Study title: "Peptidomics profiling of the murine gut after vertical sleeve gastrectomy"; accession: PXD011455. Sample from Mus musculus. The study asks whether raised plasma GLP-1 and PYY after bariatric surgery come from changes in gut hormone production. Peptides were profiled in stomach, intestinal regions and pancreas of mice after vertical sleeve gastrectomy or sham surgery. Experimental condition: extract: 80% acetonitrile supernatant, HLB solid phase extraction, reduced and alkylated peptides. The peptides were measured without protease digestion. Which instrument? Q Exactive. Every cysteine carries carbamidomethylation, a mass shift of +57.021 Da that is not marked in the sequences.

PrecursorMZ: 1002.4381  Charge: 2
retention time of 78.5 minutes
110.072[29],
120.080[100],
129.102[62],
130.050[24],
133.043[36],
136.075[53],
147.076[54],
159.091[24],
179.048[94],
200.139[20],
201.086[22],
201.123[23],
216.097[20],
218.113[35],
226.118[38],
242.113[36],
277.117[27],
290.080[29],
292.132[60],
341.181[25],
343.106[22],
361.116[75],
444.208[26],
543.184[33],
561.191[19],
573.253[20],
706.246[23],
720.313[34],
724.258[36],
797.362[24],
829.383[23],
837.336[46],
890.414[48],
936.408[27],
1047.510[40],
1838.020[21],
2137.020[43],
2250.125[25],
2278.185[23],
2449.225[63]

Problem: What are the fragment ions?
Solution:
y1 +C 179.048
y2 +L 292.132
b2 +EA 201.086
b3 +C 361.116
b5 +EA 561.191
b6 +Y 724.258
b7 +L 837.336
b8 +V 936.408
b3-H2O 343.106
b5-H2O 543.184
b6-H2O 706.246
TN internal 216.097
FE internal 277.117
CE internal 290.080
DTNL internal 444.208
immonium F 120.080
immonium C(cam) 133.043
immonium Y 136.075

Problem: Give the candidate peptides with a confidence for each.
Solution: EACEAYLVGLFEDTNLC
How sure: very high, 99%

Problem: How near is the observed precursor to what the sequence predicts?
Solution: -1.8 ppm, based on a calculated m/z of 1002.4399.